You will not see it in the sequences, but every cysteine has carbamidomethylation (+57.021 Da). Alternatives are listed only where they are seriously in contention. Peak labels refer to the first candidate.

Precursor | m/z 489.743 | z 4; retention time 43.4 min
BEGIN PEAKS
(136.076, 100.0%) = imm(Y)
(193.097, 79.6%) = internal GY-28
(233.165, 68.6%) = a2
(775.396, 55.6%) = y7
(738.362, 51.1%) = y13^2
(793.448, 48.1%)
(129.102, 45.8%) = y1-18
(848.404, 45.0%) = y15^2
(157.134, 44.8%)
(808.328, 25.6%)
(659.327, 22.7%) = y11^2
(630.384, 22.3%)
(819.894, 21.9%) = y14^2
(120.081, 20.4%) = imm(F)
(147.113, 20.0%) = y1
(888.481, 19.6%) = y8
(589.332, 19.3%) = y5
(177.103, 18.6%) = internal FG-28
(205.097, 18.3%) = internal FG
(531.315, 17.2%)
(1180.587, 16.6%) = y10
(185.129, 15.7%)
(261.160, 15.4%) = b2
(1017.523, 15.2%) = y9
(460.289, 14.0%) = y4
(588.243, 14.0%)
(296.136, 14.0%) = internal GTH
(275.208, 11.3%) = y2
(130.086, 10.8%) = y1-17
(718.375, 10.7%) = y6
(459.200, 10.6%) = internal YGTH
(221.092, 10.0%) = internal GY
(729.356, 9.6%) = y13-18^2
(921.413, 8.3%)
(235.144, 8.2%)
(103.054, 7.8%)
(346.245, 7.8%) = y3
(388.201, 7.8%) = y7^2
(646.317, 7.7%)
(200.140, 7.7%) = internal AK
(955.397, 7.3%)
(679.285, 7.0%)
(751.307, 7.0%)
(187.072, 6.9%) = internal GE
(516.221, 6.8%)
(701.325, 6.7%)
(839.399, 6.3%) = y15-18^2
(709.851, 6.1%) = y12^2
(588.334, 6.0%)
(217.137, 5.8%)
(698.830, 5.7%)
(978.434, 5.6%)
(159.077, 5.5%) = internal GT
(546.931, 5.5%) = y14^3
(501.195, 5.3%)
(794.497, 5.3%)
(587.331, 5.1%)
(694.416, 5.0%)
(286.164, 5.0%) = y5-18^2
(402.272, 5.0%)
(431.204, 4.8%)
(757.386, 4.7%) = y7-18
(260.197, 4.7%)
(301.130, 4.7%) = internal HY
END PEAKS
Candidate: IFGYGTHYEIGEENAKK
P(correct): 99%
PTMs: none; Chemical formula: C89H130N22O28; Share of listed intensity explained: 72%; Protein match: Extracellular solute-binding protein, family 1 (SMUL_2868, A0AA86ANI4); Taxon: Sulfurospirillum multivorans; Residues whose order the peaks leave open: I1-F2

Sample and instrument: Species in the dataset: Sulfurospirillum multivorans and Sulfurospirillum cavolei NBRC 109482. Proteomics of Sulfurospirillum multivorans and Sulfurospirillum cavolei to study fermentative hydrogen production. Cells were grown on pyruvate alone (fermentation) or pyruvate with fumarate as electron acceptor (respiration), and their proteomes were compared to identify the hydrogenase and enzymes involved in fermentation. Recorded for this sample: material: cells; extract: crude extract, short SDS gel cleanup. Digestion was done with trypsin. Instrument: Orbitrap Fusion; fragmentation: HCD.